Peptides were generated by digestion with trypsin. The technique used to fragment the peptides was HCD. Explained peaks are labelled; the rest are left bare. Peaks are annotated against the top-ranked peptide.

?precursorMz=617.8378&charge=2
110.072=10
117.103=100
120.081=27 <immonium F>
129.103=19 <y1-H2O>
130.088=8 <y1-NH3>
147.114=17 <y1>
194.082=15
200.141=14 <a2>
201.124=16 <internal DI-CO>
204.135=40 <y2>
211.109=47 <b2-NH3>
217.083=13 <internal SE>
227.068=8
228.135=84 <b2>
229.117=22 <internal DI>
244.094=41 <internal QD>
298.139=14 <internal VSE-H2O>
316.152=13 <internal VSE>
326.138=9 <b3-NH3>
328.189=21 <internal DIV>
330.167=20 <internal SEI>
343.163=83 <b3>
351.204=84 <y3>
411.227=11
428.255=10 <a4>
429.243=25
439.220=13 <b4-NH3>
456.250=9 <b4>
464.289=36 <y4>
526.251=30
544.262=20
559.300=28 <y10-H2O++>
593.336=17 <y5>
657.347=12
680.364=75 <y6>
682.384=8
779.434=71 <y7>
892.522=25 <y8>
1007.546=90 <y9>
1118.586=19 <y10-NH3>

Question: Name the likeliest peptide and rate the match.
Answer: VQDIVSEIFGK (strong)

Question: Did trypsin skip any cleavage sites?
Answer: Missed sites: 0.

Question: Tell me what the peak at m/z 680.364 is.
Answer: Peak at m/z 680.364, assigned y6: the last 6 residues (SEIFGK), charge 1+.

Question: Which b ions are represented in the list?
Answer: b2, b3 and b4.